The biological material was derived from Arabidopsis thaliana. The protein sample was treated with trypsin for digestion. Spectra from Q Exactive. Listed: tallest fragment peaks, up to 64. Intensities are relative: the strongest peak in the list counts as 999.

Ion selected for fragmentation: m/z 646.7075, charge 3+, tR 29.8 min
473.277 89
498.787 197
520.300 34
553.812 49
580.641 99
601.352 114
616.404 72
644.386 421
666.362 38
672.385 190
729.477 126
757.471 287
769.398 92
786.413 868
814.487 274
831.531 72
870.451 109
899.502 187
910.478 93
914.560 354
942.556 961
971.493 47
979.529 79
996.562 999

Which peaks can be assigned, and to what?
473.277 = y4, 601.352 = y5 +Q, 672.385 = y6 +A, 786.413 = y7 +N, 899.502 = y8 +I, 996.562 = y9 +P, 498.787 = y9++, 644.386 = b5, 757.471 = b6 +I, 814.487 = b7 +G, 942.556 = b8 +Q, 520.300 = b9++ +P, 769.398 = y7-NH3, 979.529 = y9-NH3, 729.477 = a6, 914.560 = a8

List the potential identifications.
NRIIFIGQPINAQVAQR
Conf.: 0.99

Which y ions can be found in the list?
y4, y5, y6, y7, y8 and y9.

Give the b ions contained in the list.
b5, b6, b7, b8 and b9.

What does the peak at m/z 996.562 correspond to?
The ion at m/z 996.562 is y9, corresponding to the last 9 residues (PINAQVAQR), charge 1+.